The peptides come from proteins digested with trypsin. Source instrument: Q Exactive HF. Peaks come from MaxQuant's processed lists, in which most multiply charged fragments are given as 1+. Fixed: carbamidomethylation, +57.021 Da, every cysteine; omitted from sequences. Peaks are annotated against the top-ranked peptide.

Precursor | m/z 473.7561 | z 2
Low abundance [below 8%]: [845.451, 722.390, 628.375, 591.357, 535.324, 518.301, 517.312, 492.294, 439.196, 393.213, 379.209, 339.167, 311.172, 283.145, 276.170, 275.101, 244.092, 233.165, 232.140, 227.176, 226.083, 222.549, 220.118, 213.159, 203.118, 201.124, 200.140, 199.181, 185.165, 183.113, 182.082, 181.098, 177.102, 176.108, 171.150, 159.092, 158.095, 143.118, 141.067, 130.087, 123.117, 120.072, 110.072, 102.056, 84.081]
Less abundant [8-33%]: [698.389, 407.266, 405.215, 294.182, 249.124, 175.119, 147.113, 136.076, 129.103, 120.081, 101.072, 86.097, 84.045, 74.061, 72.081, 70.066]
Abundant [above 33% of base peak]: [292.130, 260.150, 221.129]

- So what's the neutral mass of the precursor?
  From (m/z − 1.00728) × 2 we get 945.498 Da.

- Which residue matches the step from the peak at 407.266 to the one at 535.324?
  That is a gap of 128.058, so it matches glutamine (Q) (residue mass 128.059).

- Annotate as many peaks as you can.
  m/z 147.113: y1
m/z 294.182: y2
m/z 407.266: y3
m/z 535.324: y4
m/z 698.389: y5
m/z 845.451: y6
m/z 249.124: b2
m/z 129.103: y1-H2O
m/z 130.087: y1-NH3
m/z 276.170: y2-H2O
m/z 517.312: y4-H2O
m/z 518.301: y4-NH3
m/z 74.061: a1
m/z 221.129: a2
m/z 292.130: internal YQ
m/z 405.215: internal YQI
m/z 439.196: internal FYQ
m/z 84.045: imm. Q-NH3
m/z 84.081: imm. K-NH3
m/z 86.097: imm. L/I
m/z 101.072: imm. Q
m/z 120.081: imm. F
m/z 136.076: imm. Y

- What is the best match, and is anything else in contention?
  {"TFYQIFK": 0.99}